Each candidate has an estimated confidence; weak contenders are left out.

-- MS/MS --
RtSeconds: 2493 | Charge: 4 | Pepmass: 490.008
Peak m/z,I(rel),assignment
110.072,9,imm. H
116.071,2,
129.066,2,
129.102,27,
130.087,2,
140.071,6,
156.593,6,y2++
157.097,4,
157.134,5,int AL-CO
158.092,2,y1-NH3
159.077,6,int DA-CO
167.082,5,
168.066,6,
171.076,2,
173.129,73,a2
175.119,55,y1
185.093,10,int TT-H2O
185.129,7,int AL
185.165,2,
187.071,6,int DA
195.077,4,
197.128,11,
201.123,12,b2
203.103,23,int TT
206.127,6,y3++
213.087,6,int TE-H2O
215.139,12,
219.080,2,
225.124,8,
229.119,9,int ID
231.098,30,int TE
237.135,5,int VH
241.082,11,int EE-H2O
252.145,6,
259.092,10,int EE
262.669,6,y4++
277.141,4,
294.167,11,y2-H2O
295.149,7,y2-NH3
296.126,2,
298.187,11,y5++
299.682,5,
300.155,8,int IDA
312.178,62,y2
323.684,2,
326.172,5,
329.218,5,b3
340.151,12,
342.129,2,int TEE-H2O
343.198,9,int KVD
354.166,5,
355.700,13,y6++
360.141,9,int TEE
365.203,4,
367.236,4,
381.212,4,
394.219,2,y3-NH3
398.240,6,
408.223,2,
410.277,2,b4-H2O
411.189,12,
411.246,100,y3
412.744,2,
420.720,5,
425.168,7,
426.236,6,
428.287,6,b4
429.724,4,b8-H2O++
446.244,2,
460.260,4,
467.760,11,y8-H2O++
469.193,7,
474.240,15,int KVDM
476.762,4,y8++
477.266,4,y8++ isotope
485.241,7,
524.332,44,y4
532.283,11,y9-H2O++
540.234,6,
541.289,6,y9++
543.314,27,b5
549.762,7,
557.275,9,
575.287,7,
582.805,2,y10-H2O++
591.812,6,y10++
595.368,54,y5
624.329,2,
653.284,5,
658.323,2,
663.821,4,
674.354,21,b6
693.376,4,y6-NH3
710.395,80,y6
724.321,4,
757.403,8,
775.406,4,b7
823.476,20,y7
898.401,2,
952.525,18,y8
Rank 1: SLKVDMTTEEIDALVHR (0.99)
Calculated mass: 1955.9986 Da
Backbone bonds with an ion: 15 of 16
Taxon: Homo sapiens

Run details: Species: Homo sapiens. For digestion, trypsin was used. Fragmentation used: HCD.